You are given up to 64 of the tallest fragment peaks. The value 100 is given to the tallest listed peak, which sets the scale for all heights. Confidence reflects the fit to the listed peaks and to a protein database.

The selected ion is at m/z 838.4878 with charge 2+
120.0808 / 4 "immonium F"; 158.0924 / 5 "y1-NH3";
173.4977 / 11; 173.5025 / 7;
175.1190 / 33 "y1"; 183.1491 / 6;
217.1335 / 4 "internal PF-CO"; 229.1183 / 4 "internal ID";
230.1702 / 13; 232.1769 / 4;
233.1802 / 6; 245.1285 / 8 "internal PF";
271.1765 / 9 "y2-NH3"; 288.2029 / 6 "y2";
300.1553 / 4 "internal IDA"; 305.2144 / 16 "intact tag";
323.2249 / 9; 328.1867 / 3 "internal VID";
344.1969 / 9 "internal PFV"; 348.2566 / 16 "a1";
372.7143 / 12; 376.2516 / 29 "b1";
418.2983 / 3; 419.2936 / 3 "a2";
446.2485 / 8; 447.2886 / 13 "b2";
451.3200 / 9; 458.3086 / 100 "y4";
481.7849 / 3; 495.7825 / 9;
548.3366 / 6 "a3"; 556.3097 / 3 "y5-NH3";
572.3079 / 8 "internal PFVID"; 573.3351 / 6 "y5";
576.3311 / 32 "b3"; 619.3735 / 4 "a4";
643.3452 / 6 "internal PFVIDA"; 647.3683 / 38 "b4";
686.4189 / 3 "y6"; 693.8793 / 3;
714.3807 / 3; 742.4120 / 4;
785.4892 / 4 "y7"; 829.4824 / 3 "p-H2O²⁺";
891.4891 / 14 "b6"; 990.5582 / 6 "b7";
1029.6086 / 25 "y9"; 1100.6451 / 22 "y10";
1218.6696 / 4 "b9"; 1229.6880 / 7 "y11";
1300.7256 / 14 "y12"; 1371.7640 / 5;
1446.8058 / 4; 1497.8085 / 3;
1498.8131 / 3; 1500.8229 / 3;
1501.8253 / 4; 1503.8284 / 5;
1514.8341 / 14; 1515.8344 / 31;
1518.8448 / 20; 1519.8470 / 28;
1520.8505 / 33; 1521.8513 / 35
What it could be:
* [TMTpro]-AAEAPFVIDAVIR - secure, 99%
Molecular formula: C71[13C]7H127N17[15N]2O21 | Calculated monoisotopic mass: 1674.9629 Da | Precursor error: -1.1 ppm | Intensity explained: 61% | Bond coverage: 10 of 12 | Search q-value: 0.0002 | Taxon: Rattus norvegicus | Precursor neutral mass: 1674.961 Da | Order not fixed by the main ion series: P5-F6, A10-V11

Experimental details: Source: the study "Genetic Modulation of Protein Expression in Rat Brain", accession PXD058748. The material is from Rattus norvegicus. The sample: material: whole brain. Proteins were cut into peptides with trypsin. How were the spectra acquired? On Orbitrap Fusion, using HCD.